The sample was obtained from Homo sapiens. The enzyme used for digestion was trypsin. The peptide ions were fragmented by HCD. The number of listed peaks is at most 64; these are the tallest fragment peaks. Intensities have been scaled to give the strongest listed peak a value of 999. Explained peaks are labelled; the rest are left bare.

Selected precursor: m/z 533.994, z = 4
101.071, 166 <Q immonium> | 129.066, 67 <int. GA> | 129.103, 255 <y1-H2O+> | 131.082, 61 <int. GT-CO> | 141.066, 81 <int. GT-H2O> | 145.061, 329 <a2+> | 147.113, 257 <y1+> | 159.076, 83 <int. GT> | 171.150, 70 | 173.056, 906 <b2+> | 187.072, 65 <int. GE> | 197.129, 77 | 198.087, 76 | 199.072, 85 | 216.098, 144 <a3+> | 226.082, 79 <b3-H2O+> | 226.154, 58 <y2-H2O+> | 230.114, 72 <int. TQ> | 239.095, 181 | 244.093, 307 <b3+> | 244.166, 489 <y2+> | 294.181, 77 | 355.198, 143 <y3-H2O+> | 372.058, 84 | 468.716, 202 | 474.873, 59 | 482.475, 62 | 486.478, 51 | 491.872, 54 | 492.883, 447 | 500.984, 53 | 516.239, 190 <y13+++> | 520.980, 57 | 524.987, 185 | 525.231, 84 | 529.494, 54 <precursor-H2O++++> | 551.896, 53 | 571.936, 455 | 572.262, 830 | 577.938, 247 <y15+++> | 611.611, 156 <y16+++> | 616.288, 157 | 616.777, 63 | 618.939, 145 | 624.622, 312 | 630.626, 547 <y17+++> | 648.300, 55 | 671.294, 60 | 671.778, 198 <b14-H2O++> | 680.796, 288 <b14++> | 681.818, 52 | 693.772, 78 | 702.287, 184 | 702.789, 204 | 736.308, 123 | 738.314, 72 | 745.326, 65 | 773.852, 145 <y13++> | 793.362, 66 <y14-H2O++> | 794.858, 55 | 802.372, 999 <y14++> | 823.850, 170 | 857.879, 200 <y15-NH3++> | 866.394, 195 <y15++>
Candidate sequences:
* DGAGTQGGEESQSRREDEPK - 90%
Modified residues: none
Bonds covered: 9 of 19
Protein match: E3 ubiquitin-protein ligase TRIM56 (TRIM56, Q9BRZ2)
Location: 382-401
Taxon: Homo sapiens
Measured neutral mass: 2131.947 Da
Order not fixed by the main ion series: D1-G2, G8-R14, R15-E18